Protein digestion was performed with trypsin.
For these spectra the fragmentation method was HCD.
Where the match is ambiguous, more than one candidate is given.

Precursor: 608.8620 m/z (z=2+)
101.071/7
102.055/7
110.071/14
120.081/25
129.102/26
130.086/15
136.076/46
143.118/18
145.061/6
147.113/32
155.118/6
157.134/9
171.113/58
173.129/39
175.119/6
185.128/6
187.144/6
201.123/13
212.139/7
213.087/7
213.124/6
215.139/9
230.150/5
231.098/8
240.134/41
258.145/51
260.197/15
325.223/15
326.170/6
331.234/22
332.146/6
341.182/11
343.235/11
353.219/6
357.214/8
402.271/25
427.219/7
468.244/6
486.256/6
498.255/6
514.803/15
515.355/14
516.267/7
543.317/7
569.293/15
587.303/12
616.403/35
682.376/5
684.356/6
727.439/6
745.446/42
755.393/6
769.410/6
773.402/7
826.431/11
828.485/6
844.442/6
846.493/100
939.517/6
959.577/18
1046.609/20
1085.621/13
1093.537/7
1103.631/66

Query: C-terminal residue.
That is lysine (K).

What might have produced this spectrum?
IGSLTETLAAIK
Confidence in the match: 99%

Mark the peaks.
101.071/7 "unknown"
102.055/7 "immonium E"
110.071/14 "unknown"
120.081/25 "unknown"
129.102/26 "y1-H2O"
130.086/15 "y1-NH3"
136.076/46 "unknown"
143.118/18 "a2"
145.061/6 "int GS"
147.113/32 "y1"
155.118/6 "unknown"
157.134/9 "int LA-CO"
171.113/58 "b2"
173.129/39 "int SL-CO"
175.119/6 "unknown"
185.128/6 "int LA"
187.144/6 "int LT-CO"
201.123/13 "int SL"
212.139/7 "unknown"
213.087/7 "int TE-H2O"
213.124/6 "unknown"
215.139/9 "int LT"
230.150/5 "a3"
231.098/8 "int TE"
240.134/41 "b3-H2O"
258.145/51 "b3"
260.197/15 "y2"
325.223/15 "unknown"
326.170/6 "unknown"
331.234/22 "y3"
332.146/6 "int TET"
341.182/11 "unknown"
343.235/11 "unknown"
353.219/6 "b4-H2O"
357.214/8 "int TLAA"
402.271/25 "y4"
427.219/7 "unknown"
468.244/6 "unknown"
486.256/6 "unknown"
498.255/6 "unknown"
514.803/15 "y10-H2O^2"
515.355/14 "y5"
516.267/7 "unknown"
543.317/7 "y11-H2O^2"
569.293/15 "unknown"
587.303/12 "unknown"
616.403/35 "y6"
682.376/5 "unknown"
684.356/6 "b7-H2O"
727.439/6 "y7-H2O"
745.446/42 "y7"
755.393/6 "unknown"
769.410/6 "unknown"
773.402/7 "unknown"
826.431/11 "unknown"
828.485/6 "y8-H2O"
844.442/6 "unknown"
846.493/100 "y8"
939.517/6 "b10-H2O"
959.577/18 "y9"
1046.609/20 "y10"
1085.621/13 "y11-H2O"
1093.537/7 "unknown"
1103.631/66 "y11"